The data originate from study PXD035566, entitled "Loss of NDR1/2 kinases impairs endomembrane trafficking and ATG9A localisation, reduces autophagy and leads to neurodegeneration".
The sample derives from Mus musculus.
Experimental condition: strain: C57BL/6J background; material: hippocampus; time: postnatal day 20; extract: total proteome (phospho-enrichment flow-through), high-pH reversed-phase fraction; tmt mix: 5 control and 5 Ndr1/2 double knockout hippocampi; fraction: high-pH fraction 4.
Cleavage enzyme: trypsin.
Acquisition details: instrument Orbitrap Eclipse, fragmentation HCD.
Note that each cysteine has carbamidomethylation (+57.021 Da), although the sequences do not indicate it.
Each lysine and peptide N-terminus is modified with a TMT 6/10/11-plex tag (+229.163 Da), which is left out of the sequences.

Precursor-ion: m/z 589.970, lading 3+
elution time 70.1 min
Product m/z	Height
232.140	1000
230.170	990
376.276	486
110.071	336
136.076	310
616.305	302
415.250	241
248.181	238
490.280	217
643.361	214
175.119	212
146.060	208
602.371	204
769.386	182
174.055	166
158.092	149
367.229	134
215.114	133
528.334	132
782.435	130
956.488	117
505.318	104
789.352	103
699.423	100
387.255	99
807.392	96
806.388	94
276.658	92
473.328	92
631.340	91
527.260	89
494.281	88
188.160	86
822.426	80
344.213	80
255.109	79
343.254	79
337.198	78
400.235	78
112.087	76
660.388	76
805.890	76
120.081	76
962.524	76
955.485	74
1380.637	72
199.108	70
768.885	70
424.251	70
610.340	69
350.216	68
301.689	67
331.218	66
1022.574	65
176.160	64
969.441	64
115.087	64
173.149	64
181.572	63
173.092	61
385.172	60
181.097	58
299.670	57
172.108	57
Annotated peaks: 175.119 y1; 232.140 y2; 616.305 y6; 969.441 y8; 344.213 b2; 415.250 b3; 528.334 b4; 643.361 b5; 400.235 b6++; 962.524 b7; 768.885 b12++; 158.092 y1-NH3; 215.114 y2-NH3; 789.352 y7-NH3; 782.435 b6-NH3; 387.255 a3; 385.172 internal-PTAD; 112.087 Imm-R-NH3; 136.076 Imm-Y; 230.170 intact tag
Putative peptide: GGAIDRYW(kyn)PTADGR
How sure: 90%
Modified residues: oxidation to kynurenine on W8 | Formula: C74[13C]4H119N22[15N]O24 | Calculated mass: 1766.8903 Da | Matched intensity: 48% | Bonds covered: 9 of 13 | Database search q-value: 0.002 | Protein match: Spermine synthase (Sms, P97355) | Location: 117-130 | Taxon: Mus musculus | Observed mass: 1766.888 Da | Residues whose order the peaks leave open: G1-G2, P9-D12